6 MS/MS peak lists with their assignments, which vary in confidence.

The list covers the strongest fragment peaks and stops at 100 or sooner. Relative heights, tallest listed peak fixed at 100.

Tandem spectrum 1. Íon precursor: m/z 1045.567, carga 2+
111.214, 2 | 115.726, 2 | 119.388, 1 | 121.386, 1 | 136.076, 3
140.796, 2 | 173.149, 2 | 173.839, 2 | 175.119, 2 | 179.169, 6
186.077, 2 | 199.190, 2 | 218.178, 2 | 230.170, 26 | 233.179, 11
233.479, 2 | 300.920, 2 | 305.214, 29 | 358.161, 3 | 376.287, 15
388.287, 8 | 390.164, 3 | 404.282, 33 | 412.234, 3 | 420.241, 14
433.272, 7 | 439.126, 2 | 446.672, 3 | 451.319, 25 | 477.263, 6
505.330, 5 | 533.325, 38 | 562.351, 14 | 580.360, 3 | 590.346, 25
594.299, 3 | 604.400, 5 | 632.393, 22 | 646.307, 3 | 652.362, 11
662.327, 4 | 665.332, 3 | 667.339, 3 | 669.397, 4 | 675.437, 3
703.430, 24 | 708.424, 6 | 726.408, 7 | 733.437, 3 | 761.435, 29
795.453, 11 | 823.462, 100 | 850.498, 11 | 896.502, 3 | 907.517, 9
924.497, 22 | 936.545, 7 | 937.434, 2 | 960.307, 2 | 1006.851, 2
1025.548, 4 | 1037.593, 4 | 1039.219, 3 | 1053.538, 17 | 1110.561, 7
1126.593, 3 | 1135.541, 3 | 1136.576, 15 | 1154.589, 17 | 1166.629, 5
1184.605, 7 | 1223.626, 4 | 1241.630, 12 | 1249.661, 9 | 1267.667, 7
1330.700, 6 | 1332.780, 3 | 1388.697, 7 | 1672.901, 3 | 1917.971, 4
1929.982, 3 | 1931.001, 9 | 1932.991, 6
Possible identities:
1. [TMTpro]-VEVEYETLPGW[Dioxidation]K[TMTpro] - 90%
Labelled peaks: imm Y at 136.076, cleaved tag at 305.214, int(EVE) at 358.161, a1 at 376.287, b1 at 404.282, y1 at 451.319, a2 at 505.330, b2 at 533.325, a3 at 604.400, b3 at 632.393, y2-NH3 at 652.362, y3 at 726.408, a4 at 733.437, b4 at 761.435, y4 at 823.462, a5 at 896.502, b5 at 924.497, y5 at 936.545, a6 at 1025.548, y6 at 1037.593, b6 at 1053.538, a7 at 1126.593, b7-H2O at 1136.576, b7 at 1154.589, y7 at 1166.629, b8-H2O at 1249.661, b8 at 1267.667

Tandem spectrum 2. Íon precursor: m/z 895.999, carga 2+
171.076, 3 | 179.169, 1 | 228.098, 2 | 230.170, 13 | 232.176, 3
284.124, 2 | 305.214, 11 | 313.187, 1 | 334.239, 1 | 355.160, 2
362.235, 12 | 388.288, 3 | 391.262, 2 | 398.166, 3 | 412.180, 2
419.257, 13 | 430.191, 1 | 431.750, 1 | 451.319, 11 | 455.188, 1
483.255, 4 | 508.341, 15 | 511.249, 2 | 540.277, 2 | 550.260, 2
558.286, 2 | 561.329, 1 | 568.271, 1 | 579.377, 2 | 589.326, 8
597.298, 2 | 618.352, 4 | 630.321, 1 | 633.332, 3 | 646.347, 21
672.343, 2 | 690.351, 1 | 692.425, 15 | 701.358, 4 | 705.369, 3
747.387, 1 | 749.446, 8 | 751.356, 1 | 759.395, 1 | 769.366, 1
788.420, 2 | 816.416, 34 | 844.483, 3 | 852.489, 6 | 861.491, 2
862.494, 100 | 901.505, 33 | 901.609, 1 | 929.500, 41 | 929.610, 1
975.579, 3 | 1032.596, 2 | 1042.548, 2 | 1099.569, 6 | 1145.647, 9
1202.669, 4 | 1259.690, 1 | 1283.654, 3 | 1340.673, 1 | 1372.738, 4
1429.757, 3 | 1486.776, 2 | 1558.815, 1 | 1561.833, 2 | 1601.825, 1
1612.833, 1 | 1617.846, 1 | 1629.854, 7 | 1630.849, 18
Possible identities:
1. [TMTpro]-GGP[Oxidation]GGP[Oxidation]GLP[Oxidation]GP[Oxidation]AGK[TMTpro] - 90%
Labelled peaks: int(GP[Oxidation]) at 171.076, int(GP[Oxidation]G) at 228.098, int(P[Oxidation]GP[Oxidation]) at 284.124, cleaved tag at 305.214, a1 at 334.239, int(P[Oxidation]GP[Oxidation]A) at 355.160, b1 at 362.235, a2 at 391.262, int(P[Oxidation]GGP[Oxidation]G) at 398.166, int(P[Oxidation]GP[Oxidation]AG) at 412.180, b2 at 419.257, y1 at 451.319, y2 at 508.341, int(P[Oxidation]GGP[Oxidation]GL) at 511.249, a4 at 561.329, y3 at 579.377, b4 at 589.326, a5 at 618.352, b5 at 646.347, y4 at 692.425, y5 at 749.446, b6 at 759.395, a7 at 788.420, b7 at 816.416, y6 at 862.494, a8 at 901.505, b8 at 929.500, y7 at 975.579, y8 at 1032.596, b9 at 1042.548, b10 at 1099.569, y9 at 1145.647, y10 at 1202.669, y11 at 1259.690, b12 at 1283.654, b13 at 1340.673, y12 at 1372.738, y13 at 1429.757

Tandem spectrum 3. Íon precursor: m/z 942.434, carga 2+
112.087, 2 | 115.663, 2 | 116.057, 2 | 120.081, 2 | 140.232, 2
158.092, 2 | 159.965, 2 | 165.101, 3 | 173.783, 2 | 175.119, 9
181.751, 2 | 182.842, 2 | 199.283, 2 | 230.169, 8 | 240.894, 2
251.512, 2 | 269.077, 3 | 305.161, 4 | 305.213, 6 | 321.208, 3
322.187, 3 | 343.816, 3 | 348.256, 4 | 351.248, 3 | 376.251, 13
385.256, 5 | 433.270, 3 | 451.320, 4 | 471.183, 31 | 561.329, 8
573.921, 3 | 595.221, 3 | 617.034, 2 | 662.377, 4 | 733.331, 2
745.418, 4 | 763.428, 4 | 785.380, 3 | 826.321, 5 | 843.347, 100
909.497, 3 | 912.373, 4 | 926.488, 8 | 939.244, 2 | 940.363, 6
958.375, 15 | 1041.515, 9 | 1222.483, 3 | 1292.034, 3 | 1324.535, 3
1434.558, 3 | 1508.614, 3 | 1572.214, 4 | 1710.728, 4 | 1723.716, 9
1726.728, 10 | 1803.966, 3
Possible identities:
1. [+304.2071]-AGQTTYN[+0.9840]GVTDC[+45.9877]FR - 90%
Labelled peaks: imm R-NH3 at 112.087, imm F at 120.081, y1-NH3 at 158.092, y1 at 175.119, y2-NH3 at 305.161, cleaved tag at 305.213, y2 at 322.187, a1 at 348.256, b1 at 376.251, b2 at 433.270, y3 at 471.183, b3 at 561.329, b4 at 662.377, b5-H2O at 745.418, b5 at 763.428, y7-NH3 at 826.321, y7 at 843.347, b6 at 926.488, y8-H2O at 940.363, y8 at 958.375, b7 at 1041.515, y10 at 1222.483, y12-NH3 at 1434.558, y13 at 1508.614

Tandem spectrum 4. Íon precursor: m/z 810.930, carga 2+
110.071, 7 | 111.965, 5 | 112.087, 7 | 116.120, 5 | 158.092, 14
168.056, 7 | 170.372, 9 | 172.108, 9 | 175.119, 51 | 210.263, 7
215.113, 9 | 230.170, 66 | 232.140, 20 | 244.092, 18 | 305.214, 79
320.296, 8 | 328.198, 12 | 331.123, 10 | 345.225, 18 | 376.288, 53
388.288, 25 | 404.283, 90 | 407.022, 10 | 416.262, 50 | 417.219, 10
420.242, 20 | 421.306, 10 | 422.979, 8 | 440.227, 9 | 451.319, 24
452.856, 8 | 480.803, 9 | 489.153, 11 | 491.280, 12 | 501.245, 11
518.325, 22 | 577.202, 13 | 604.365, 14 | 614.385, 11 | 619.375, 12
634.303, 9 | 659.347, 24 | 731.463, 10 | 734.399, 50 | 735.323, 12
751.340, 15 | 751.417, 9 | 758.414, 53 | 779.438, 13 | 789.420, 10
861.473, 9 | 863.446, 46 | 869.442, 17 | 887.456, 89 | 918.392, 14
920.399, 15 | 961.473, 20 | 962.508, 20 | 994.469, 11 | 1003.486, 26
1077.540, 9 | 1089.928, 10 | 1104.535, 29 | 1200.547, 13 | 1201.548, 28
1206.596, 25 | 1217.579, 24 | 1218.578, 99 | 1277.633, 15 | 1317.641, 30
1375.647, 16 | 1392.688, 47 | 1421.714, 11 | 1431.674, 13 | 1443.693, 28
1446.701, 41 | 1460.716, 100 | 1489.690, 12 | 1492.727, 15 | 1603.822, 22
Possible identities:
1. [TMTpro]-VNTDEVGGEALGR - 75%
2. other - 25%
Labelled peaks: imm R-NH3 at 112.087, y1-NH3 at 158.092, y1 at 175.119, y2-NH3 at 215.113, y2 at 232.140, int(GGE) at 244.092, cleaved tag at 305.214, y3-NH3 at 328.198, int(NTD) at 331.123, y3 at 345.225, a1 at 376.288, b1 at 404.283, y4 at 416.262, b2 at 518.325, b3 at 619.375, y7 at 659.347, b4 at 734.399, y8 at 758.414, b5 at 863.446, y9-H2O at 869.442, y9 at 887.456, b6 at 962.508, y12-NH3 at 1200.547, y12 at 1217.579

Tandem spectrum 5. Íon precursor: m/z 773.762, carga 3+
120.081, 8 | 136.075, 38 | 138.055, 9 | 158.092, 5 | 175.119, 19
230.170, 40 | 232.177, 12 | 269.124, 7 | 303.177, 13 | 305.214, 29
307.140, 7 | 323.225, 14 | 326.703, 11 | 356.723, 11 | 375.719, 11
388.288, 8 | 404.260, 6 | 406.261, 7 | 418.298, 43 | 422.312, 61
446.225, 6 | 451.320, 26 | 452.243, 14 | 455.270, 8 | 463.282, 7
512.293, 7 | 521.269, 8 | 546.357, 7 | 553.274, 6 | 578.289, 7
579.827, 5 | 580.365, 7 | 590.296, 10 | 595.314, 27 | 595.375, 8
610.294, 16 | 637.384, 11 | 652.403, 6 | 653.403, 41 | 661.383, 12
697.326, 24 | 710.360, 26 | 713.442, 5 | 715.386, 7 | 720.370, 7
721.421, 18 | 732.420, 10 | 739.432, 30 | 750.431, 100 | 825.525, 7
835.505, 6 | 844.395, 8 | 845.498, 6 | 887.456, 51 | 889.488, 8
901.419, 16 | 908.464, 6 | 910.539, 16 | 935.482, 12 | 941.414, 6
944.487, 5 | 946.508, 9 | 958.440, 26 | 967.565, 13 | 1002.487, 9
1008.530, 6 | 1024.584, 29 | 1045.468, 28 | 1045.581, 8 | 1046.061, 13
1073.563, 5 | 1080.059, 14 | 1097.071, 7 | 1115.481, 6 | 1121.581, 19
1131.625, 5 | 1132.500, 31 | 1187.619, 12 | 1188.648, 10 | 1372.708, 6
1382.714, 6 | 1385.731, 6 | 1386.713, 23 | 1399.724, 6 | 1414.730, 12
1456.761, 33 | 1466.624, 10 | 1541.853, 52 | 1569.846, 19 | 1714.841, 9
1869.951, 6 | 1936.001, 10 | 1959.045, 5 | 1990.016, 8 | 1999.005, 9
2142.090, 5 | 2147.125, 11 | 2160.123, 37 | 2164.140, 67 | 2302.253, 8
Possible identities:
1. [TMTpro]-GPSGFRGPAGPNGIP[Oxidation]GEK[TMTpro] - 40%
2. other - 60%
Labelled peaks: imm F at 120.081, cleaved tag at 305.214, y4++ at 375.719, y1 at 451.320, y2 at 580.365, y3 at 637.384, b13-NH3++ at 720.370, y4-H2O at 732.420, y4 at 750.431, y5-H2O at 845.498, b6-NH3 at 889.488, b7-NH3 at 946.508, b9 at 1131.625, b10 at 1188.648, b12-NH3 at 1382.714, b13 at 1456.761, a14 at 1541.853, b14 at 1569.846

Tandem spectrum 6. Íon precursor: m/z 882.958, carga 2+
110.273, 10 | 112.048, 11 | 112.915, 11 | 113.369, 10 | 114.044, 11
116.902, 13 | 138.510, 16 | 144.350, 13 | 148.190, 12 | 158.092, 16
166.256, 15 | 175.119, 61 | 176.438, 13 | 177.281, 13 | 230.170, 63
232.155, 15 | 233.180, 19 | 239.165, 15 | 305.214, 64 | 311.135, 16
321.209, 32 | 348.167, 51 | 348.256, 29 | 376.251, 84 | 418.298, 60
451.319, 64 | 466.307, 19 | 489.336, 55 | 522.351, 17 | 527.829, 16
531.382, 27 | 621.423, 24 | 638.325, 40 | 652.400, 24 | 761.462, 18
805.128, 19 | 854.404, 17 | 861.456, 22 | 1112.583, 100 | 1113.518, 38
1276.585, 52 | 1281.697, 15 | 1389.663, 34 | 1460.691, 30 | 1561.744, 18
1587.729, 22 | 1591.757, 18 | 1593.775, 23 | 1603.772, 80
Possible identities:
1. [TMTpro]-ALYGTTSETATW[Trp->Kynurenin]R - 90%
Labelled peaks: y1-NH3 at 158.092, y1 at 175.119, cleaved tag at 305.214, y2-NH3 at 348.167, a1 at 348.256, b1 at 376.251, b2 at 489.336, y5 at 638.325, b3 at 652.400, y7 at 854.404, y10 at 1113.518, y11 at 1276.585, y12 at 1389.663

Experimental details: The sample was obtained from Mus musculus. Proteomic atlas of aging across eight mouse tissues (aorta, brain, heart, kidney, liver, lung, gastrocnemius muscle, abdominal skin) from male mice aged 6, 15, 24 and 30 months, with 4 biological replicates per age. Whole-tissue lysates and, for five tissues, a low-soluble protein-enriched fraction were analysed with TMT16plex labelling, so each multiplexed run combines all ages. The digesting enzyme was trypsin. Tandem mass spectra were obtained on Orbitrap Fusion Lumos.